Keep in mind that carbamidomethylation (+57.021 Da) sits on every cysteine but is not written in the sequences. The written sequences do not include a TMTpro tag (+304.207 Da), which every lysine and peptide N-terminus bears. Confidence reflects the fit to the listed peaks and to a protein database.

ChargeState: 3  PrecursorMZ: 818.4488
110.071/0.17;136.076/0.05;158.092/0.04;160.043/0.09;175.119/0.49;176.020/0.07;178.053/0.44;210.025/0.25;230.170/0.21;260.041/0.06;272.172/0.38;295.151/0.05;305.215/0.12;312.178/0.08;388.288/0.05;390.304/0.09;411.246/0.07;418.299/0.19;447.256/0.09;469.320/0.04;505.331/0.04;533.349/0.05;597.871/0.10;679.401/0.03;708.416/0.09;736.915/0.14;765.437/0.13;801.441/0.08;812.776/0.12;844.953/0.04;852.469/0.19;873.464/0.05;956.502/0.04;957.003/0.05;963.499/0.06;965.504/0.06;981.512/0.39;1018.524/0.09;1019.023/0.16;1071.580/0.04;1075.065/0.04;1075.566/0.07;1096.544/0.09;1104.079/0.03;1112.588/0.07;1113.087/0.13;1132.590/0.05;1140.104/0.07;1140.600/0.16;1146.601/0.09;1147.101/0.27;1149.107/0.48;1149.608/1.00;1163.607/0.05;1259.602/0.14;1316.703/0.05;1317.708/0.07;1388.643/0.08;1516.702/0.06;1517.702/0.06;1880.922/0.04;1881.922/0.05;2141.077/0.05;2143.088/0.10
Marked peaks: 175.119 = y1; 981.512 = y9; 852.469 = y8; 418.299 = b1; 110.071 = imm. H; 1019.023 = y15++ isotope; 1140.600 = b15++ isotope; 1259.602 = y11; 736.915 = b7++; 765.437 = y7; 305.215 = intact tag; 812.776 = precursor-NH3+++; 597.871 = b5++; 1096.544 = y10; 1018.524 = y15++; 708.416 = y6; 390.304 = a1; 312.178 = y2; 801.441 = b8++; 1388.643 = y12; 411.246 = y3; 1140.104 = b15++; 1517.702 = y13 isotope; 965.504 = b12++; 1516.702 = y13; 963.499 = y9-H2O; 295.151 = y2-NH3; 957.003 = b12-H2O++ isotope; 873.464 = b10++; 533.349 = b4++; 136.076 = imm. Y; 1071.580 = b14++; 158.092 = y1-NH3; 505.331 = b2; 844.953 = b9++; 956.502 = b12-H2O++; 469.320 = b3++; 679.401 = b6++
Interpretation: ISKQEYDESGPSIVHR (near certain)
Bond coverage: 14 of 15; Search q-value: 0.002; Measured neutral mass: 2452.325 Da; Cleavage: one end was not made by the enzyme; Residues whose order the peaks leave open: P11-S12

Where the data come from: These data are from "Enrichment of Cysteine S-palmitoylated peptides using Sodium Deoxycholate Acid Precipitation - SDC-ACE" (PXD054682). Species listed for the study: Acyrthosiphon pisum and Mus musculus. Experimental condition: material: tissue membrane protein fraction (pooled TMT mix of six tissues); tmt channels: kidney, heart, brain, liver, brown adipose tissue, white adipose tissue (2 replicates each), tissue mixture; extract: SDC-ACE enriched de-palmitoylated peptides; method: TMTpro labelling, high pH RP fractionation, Orbitrap Exploris 480, HCD; fraction: high pH fraction 05. Proteins were subjected to digestion with trypsin. Fragmentation: HCD.